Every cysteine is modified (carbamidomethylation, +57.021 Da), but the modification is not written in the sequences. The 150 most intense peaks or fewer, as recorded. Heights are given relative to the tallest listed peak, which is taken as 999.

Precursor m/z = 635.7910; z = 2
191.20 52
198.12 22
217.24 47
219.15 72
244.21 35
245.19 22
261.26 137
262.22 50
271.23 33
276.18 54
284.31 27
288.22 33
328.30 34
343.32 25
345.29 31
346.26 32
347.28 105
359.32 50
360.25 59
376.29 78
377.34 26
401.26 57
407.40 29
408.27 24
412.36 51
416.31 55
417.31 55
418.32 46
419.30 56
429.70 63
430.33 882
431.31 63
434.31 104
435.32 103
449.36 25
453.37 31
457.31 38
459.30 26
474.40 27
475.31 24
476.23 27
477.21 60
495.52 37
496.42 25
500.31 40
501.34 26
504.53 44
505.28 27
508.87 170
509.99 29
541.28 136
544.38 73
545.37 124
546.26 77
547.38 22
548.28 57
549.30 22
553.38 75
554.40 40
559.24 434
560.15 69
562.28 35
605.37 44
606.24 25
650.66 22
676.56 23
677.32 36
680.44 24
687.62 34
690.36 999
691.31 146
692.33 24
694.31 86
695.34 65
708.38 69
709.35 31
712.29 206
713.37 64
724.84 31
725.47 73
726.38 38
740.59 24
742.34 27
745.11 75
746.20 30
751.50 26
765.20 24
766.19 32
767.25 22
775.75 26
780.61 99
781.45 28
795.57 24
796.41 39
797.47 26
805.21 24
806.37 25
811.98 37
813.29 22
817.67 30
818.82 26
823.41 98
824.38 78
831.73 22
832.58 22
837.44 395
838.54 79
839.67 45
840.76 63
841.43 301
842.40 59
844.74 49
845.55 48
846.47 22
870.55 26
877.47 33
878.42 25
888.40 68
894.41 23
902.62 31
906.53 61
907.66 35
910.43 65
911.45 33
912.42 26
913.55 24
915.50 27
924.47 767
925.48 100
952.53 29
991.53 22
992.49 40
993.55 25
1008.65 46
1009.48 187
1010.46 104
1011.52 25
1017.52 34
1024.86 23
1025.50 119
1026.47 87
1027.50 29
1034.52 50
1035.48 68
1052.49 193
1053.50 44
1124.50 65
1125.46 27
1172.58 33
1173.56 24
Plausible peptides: {"AFQSFMEPADK": 0.99}
Elemental formula: C57H83N13O18S
Calculated mass: 1269.5700 Da
Intensity explained: 55%
Labelled peaks:
690.36 y6
430.33 y4
924.47 y8
559.24 y5
837.44 y7
841.43 b7
712.29 b6
1052.49 y9
1009.48 b9
691.31 y6 isotope
541.28 y5-H2O
347.28 b3
434.31 b4
1010.46 b9 isotope
925.48 y8 isotope
823.41 b7-H2O
694.31 b6-H2O
838.54 y7 isotope
219.15 b2
560.15 y5 isotope
1124.50 b10
713.37 b6 isotope
431.31 y4 isotope
842.40 b7 isotope
416.31 b4-H2O
191.20 a2
262.22 y2
1034.52 y9-H2O
1053.50 y9 isotope
992.49 b9-NH3
244.21 y2-H2O
1125.46 b10 isotope
993.55 b9-NH3 isotope
991.53 b9-H2O

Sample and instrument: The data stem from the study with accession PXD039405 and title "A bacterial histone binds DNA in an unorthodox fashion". Experimental condition: organism: Bdellovibrio bacteriovorus; material: cells; extract: sucrose gradient top fraction (soluble cytosolic proteins); method: LTQ Orbitrap Velos, CID, 120 min stepped gradient. Digestion: trypsin. Fragmentation | CID. Fragment m/z values are accurate only to about 0.5.